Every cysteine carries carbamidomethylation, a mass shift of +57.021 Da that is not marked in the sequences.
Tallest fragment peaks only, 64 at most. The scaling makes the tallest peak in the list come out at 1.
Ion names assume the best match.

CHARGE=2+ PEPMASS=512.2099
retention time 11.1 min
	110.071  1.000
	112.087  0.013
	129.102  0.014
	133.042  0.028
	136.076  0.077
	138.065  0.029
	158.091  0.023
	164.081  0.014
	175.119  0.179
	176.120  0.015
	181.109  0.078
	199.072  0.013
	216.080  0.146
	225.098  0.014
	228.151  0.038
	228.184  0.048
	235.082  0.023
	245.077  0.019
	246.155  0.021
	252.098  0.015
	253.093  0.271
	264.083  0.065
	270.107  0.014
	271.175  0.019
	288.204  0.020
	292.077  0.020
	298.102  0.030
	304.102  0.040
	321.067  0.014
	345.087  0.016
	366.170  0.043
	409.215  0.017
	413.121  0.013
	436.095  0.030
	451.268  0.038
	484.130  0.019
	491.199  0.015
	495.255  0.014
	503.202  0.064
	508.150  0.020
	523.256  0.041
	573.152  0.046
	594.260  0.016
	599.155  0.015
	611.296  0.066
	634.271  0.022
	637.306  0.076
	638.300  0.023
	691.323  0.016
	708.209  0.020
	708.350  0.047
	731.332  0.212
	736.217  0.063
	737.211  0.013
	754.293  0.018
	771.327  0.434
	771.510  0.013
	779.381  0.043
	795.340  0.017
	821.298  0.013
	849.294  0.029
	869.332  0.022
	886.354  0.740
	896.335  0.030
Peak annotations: {"Imm-H": 110.071, "Imm-R-NH3": 112.087, "Imm-C(cam)": 133.042, "Imm-Y": 136.076, "y1-NH3+": 158.091, "y1+": 175.119, "y1+ M+1": 176.120, "a2+": 225.098, "b2-H2O+": 235.082, "b2+": 253.093, "y2-NH3+": 271.175, "y2+": 288.204, "int(CC)": 321.067, "b3+": 413.121, "int(DCC)": 436.095, "y3+": 451.268, "int(CCY)": 484.130, "precursor-H2O++": 503.202, "b4+": 573.152, "int(DCCY)": 599.155, "y4+": 611.296, "b5+": 736.217, "y5-NH3+": 754.293, "y5+": 771.327, "b6+": 849.294, "y6-NH3+": 869.332, "y6+": 886.354}
Matches: {"HDCCYIR": 0.99}
Error: -1.0 ppm
Backbone bonds with an ion: 6 of 6
Observed mass: 1022.405 Da
Residues the ladder does not order: none

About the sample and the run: The sample under study is from Equus caballus. The sample: material: seminal plasma. The proteins were cleaved with trypsin. Instrument = Q Exactive HF; fragmentation = HCD.